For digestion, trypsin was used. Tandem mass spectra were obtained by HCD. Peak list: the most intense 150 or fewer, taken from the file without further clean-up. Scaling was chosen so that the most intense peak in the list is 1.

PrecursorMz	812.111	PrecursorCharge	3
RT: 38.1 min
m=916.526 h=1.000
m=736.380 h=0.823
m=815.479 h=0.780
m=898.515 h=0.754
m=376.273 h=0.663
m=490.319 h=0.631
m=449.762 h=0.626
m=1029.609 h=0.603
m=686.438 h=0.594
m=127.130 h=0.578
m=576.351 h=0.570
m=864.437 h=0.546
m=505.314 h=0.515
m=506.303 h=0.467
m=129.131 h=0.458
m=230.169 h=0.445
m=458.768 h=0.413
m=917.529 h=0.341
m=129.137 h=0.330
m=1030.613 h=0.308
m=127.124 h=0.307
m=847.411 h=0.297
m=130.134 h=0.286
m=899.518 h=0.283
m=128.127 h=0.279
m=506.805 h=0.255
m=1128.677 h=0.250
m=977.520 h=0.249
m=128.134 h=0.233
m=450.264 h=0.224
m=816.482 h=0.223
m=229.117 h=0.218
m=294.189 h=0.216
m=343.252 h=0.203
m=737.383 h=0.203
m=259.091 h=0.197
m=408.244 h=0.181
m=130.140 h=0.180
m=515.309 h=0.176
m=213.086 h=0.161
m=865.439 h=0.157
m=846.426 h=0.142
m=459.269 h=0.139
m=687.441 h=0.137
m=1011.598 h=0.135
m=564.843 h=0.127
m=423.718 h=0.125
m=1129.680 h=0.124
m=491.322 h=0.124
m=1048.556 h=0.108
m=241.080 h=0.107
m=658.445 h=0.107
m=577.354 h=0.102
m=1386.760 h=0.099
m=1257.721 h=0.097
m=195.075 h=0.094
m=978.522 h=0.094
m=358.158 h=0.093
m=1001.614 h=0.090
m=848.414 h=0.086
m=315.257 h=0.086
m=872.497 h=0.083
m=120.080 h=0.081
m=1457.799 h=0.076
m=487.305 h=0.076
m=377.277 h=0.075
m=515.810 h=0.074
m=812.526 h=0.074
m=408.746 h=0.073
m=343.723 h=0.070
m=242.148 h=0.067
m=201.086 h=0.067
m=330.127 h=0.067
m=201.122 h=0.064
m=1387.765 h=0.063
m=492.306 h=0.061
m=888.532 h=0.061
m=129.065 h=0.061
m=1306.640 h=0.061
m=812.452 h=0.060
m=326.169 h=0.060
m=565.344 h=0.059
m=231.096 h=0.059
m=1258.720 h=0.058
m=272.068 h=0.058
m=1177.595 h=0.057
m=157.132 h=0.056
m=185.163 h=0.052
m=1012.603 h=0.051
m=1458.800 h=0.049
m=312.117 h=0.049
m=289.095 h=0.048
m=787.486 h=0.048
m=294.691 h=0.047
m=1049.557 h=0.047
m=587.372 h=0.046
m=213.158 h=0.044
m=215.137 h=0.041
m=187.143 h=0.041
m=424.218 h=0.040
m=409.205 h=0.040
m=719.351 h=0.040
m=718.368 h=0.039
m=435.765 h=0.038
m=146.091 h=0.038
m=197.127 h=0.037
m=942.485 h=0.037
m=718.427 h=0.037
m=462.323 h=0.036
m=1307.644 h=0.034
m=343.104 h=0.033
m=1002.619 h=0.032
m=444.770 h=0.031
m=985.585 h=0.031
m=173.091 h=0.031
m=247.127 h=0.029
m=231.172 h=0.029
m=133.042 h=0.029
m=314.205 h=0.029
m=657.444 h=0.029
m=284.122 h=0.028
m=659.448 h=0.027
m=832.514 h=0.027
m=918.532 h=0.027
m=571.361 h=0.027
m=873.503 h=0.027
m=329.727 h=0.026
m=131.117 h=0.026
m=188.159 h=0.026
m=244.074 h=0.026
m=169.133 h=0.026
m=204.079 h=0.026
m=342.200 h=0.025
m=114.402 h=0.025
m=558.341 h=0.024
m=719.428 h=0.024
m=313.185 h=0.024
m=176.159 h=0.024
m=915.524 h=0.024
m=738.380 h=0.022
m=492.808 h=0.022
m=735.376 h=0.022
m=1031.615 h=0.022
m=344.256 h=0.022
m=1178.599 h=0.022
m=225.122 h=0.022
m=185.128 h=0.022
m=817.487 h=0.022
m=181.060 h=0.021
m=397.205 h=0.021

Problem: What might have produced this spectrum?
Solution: {"(+229.16)-IFPVETLVEEAIQC(+57.02)AEK(+229.16)": "99%"}

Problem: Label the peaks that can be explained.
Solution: F immonium 120.080, reporter ion 127.124, reporter ion 127.130, reporter ion 128.127, reporter ion 128.134, reporter ion 129.131, reporter ion 129.137, reporter ion 130.134, reporter ion 130.140, C(cam) immonium 133.042, internal AI-CO 157.132, internal PV-CO 169.133, internal EA-CO 173.091, internal AI 185.128, internal LV-CO 185.163, internal TL-CO 187.143, internal PV 197.127, internal EA 201.086, internal VE-CO 201.122, internal ET-H2O 213.086, internal LV 213.158, internal TL 215.137, internal VE 229.117, tag ion 230.169, internal ET 231.096, tag ion 13C 231.172, internal EE-H2O 241.080, internal IQ 242.148, internal EE 259.091, internal QC(+57.02) 289.095, internal EEA-H2O 312.117, internal AIQ 313.185, internal TLV 314.205, a1 315.257, internal PVE 326.169, internal EEA 330.127, internal LVE 342.200, b1 343.252, b1 13C 344.256, internal VEE 358.158, y1 376.273, y1 13C 377.277, y5-H2O++ 423.718, y5-H2O++ 13C 424.218, a2 462.323, y2-H2O 487.305, b2 490.319, b2 13C 491.322, y2 505.314, y3-H2O 558.341, y3 576.351, y3 13C 577.354, b3 587.372, a4 658.445, a4 13C 659.448, b4 686.438, b4 13C 687.441, y4-H2O 718.368, y4-NH3 719.351, y4 736.380, y4 13C 737.383, y4 13C2 738.380, a5 787.486, b5 815.479, b5 13C 816.482, b5 13C2 817.487, y5-H2O 846.426, y5-NH3 847.411, y5-NH3 13C 848.414, y5 864.437, y5 13C 865.439, a6 888.532, b6-H2O 898.515, b6-H2O 13C 899.518, b6 916.526, b6 13C 917.529, b6 13C2 918.532, y6 977.520, y6 13C 978.522, a7 1001.614, a7 13C 1002.619, b7-H2O 1011.598, b7-H2O 13C 1012.603, b7 1029.609, b7 13C 1030.613, b7 13C2 1031.615, y7 1048.556, y7 13C 1049.557, b8 1128.677, b8 13C 1129.680, y8 1177.595, y8 13C 1178.599, b9 1257.721, b9 13C 1258.720, y9 1306.640, y9 13C 1307.644, b10 1386.760, b10 13C 1387.765, b11 1457.799, b11 13C 1458.800